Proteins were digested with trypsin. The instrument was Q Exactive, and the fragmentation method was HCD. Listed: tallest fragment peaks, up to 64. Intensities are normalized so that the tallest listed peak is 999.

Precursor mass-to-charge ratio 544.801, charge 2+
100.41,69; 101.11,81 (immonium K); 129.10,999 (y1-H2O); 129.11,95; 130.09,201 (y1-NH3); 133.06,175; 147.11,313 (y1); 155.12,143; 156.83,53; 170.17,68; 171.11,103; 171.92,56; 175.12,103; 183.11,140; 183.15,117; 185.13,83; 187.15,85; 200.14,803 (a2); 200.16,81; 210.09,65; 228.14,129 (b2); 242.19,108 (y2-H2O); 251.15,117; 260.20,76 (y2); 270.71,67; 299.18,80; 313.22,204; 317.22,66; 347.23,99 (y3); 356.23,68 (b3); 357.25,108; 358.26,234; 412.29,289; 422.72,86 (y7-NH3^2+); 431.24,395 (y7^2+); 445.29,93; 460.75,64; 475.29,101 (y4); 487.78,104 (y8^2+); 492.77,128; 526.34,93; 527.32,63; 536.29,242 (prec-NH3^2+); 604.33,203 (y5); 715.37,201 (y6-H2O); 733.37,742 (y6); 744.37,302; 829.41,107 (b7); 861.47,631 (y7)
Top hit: NLKEEQSLK
Confidence: near certain, 99%
Mods: none
Elemental formula: C46H81N13O17
Monoisotopic mass: 1087.5873 Da
Matched intensity: 63%
Residues the ladder does not order: none